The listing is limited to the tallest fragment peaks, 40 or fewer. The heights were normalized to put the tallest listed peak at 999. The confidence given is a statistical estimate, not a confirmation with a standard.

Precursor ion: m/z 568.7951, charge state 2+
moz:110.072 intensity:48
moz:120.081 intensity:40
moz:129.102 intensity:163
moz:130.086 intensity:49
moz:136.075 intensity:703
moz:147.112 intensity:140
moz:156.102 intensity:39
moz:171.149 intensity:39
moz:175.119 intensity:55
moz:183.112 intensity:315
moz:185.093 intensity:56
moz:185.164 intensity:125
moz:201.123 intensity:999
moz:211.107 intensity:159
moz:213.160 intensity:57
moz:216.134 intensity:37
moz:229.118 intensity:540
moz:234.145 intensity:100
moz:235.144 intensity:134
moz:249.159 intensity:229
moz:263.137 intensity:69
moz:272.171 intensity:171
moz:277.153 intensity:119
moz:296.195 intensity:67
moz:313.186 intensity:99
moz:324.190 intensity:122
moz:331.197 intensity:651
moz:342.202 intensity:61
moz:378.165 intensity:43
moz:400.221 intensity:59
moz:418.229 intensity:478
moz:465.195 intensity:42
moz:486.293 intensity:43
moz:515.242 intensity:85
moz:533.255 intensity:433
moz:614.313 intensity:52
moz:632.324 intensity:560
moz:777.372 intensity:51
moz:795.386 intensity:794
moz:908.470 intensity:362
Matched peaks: 147.112: y1 +K, 234.145: y2 +S, 331.197: y3 +P, 418.229: y4 +S, 533.255: y5 +D, 632.324: y6 +V, 795.386: y7 +Y, 908.470: y8 +I, 229.118: b2 +EV, 342.202: b3 +I, 129.102: y1-H2O, 130.086: y1-NH3, 216.134: y2-H2O, 313.186: y3-H2O, 400.221: y4-H2O, 515.242: y5-H2O, 614.313: y6-H2O, 777.372: y7-H2O, 211.107: b2-H2O, 324.190: b3-H2O, 201.123: a2, 185.093: SP internal, 185.164: VI-CO internal, 213.160: VI internal, 235.144: YV-CO internal, 249.159: IY-CO internal, 263.137: YV internal, 277.153: IY internal, 378.165: YVD internal, 465.195: YVDS internal, 136.075: Y immonium
Proposed sequence: EVIYVDSPSK (very high, 99%)
Elemental formula: C51H81N11O18; Share of listed intensity explained: 90%; Precursor neutral mass: 1135.576 Da; Order taken from the database: E1-V2

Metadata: Protease used: trypsin. Acquired on Q Exactive with HCD.